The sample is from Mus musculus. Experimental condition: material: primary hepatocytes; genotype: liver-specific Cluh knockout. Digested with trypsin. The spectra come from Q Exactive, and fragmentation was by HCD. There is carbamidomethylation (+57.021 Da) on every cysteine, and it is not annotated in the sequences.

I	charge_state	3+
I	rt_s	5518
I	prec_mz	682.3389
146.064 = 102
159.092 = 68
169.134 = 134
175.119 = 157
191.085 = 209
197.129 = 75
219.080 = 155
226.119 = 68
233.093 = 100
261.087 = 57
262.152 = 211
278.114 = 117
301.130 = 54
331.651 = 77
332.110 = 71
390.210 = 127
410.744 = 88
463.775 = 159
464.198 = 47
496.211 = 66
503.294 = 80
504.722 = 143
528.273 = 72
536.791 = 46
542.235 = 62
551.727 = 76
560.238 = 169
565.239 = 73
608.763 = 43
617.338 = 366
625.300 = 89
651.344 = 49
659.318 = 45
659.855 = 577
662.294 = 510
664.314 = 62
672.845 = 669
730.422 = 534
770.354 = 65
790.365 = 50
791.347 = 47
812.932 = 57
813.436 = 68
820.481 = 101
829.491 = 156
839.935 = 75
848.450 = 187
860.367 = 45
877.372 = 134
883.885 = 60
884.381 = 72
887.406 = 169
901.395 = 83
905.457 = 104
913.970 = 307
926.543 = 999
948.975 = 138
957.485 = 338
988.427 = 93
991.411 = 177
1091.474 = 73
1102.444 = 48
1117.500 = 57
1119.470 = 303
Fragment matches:
  175.119 y1 +R
  390.210 y3 +TN
  503.294 y4 +I
  617.338 y5 +N
  730.422 y6 +L
  829.491 y7 +V
  926.543 y8 +P
  463.775 y8 2+
  812.932 y14 2+
  848.450 y15 2+ +A
  913.970 y16 2+ +M
  957.485 y17 2+ +S
  219.080 b2 +MS
  877.372 b8
  991.411 b9 +N
  496.211 b9 2+
  1119.470 b10 +Q
  560.238 b10 2+
  608.763 b11 2+ +P
  839.935 y15-NH3 2+
  905.457 y16-NH3 2+
  948.975 y17-NH3 2+
  332.110 b3-H2O
  1102.444 b10-NH3
  551.727 b10-NH3 2+
  191.085 a2
  1091.474 a10
  169.134 int. PV-CO
  197.129 int. PV
  226.119 int. QP
  813.436 y14 2+ M+1
Putative peptide: MSMANRGQ[+0.9840]NQPVLNITNR
Chance of being right: 60%
Lower-ranked matches: MSMAN[+0.9840]RGQNQPVLNITNR (confidence 40%)
Positional isomers that this scan does not fully resolve.
Neutral mass: 2043.995 Da